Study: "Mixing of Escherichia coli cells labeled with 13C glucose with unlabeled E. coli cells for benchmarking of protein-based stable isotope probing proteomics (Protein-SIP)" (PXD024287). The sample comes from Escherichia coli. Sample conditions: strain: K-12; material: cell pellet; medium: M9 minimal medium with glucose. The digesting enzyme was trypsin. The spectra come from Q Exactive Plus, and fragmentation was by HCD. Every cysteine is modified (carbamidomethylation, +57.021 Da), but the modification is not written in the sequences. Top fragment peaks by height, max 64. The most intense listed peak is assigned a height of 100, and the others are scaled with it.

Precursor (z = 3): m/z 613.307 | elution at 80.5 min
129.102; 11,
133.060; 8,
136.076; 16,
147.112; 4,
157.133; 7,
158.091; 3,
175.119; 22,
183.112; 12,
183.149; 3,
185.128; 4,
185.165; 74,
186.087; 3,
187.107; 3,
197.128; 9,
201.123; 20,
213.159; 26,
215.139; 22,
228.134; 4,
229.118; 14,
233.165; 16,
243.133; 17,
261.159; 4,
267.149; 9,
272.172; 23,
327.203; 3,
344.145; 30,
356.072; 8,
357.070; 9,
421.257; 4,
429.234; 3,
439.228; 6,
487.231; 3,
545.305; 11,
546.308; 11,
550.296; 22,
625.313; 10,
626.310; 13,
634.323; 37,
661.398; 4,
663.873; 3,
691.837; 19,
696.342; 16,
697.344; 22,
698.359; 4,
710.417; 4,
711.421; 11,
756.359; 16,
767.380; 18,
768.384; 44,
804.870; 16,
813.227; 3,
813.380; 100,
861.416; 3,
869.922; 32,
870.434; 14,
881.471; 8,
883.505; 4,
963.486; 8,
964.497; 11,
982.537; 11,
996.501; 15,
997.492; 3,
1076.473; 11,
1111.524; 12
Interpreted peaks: y1 +R 175.12 | y3 +FV 421.26 | y4 +E 550.30 | y10^2 634.32 | y11^2 +D 691.84 | y12^2 +E 756.36 | y13^2 +N 813.38 | y14^2 +L 869.92 | b2 +VL 213.16 | b3 +N 327.20 | y1-17 158.09 | y10-18^2 625.31 | y13-17^2 804.87 | y14-17^2 861.42 | a2 185.17 | int. LN 228.13
Best candidate: VLNEDGLRFEDEFVR (99%)
Modifications: none | Molecular formula: C81H124N22O27 | Bond coverage: 8 of 14 | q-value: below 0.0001 | Protein match: UDP-3-O-acyl-N-acetylglucosamine deacetylase (lpxC, P0A727) | Order taken from the database: G6-D11, F13-V14